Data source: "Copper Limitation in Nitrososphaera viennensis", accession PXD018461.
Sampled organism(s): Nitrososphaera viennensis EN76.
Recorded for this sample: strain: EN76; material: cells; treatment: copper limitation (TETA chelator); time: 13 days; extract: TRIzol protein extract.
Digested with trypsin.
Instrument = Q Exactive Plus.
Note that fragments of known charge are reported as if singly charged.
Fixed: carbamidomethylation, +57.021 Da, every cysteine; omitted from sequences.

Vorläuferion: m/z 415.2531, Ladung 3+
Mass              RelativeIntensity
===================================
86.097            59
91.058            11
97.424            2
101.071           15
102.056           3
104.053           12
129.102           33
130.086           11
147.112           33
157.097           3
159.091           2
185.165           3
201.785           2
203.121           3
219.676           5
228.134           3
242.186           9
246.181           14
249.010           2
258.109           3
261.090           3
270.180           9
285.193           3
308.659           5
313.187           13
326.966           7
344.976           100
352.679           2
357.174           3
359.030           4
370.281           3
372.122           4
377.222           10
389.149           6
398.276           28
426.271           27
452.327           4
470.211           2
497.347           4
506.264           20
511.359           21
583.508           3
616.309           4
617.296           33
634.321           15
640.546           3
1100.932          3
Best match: IKGVLVQEMVK (near certain, 99%)
Mods: none | Intensity explained: 64% | Cleavages seen: 8 of 10 | Protein: Acetyl-CoA synthetase (ADP-forming) (NVIE_024650, A0A060HJJ1) | Protein's organism: Nitrososphaera viennensis | Measured neutral mass: 1242.737 Da
Matched peaks: 86.097 [imm L/I], 101.071 [imm Q], 102.056 [imm E], 104.053 [imm M], 129.102 [y1-H2O+], 130.086 [y1-NH3+], 147.112 [y1+], 157.097 [internal-GV], 228.134 [internal-VQ], 242.186 [b2+], 246.181 [y2+], 258.109 [internal-QE], 261.090 [internal-EM], 270.180 [internal-GVL], 285.193 [internal-KGV], 308.659 [y5-H2O++], 357.174 [internal-VQE], 370.281 [a4+], 377.222 [y3+], 389.149 [internal-QEM], 398.276 [b4+], 506.264 [y4+], 511.359 [b5+], 616.309 [y5-H2O+], 617.296 [y5-NH3+], 634.321 [y5+]